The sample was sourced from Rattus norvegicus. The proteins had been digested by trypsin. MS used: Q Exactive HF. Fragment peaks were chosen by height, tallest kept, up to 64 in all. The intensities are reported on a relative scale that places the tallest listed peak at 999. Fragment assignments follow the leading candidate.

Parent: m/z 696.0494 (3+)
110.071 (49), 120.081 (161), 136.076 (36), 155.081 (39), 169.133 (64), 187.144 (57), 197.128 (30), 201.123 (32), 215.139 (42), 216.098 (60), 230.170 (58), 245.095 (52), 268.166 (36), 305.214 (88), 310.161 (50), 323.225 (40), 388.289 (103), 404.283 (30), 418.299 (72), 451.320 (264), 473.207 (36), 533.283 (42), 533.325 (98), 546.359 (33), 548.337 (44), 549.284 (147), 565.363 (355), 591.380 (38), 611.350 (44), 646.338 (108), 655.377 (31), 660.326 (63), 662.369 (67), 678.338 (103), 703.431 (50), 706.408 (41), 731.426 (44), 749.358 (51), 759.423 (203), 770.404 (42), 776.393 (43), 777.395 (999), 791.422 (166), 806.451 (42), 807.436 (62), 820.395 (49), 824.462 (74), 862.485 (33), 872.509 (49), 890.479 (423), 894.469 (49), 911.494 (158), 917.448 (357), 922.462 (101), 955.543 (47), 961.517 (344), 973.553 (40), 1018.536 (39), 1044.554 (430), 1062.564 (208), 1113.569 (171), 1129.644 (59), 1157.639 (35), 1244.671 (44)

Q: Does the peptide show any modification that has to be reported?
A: Yes. Reportable: a TMTpro tag on the N-terminus and a TMTpro tag on K13.

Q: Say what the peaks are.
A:
ion	m/z
y1 +K[TMTpro]	451.320
y2 +N	565.363
y4 +QM	824.462
y5 +S	911.494
y9++	655.377
b1 +[TMTpro]-L	418.299
b2 +D	533.325
b3 +E	662.369
b4 +D	777.395
b5 +L	890.479
b6 +A	961.517
b7 +T	1062.564
y2-NH3	548.337
y4-H2O	806.451
y4-NH3	807.436
y5-NH3	894.469
b7-H2O	1044.554
b8-H2O	1157.639
b9-H2O	1244.671
a5	862.485
internal TL-CO	187.144
internal TL-H2O	197.128
internal LS	201.123
internal TL	215.139
internal SQ	216.098
whole tag	305.214

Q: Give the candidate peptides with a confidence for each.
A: [TMTpro]-LDEDLATLSQMNK[TMTpro] (99%)

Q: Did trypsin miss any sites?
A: No missed cleavages.

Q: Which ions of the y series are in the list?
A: y1, y2, y4, y5 and y9.

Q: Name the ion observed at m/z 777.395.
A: m/z: 777.395 | Ion: b4 | Description: the first 4 residues (LDED), charge 1+

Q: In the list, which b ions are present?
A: b1, b2, b3, b4, b5, b6 and b7.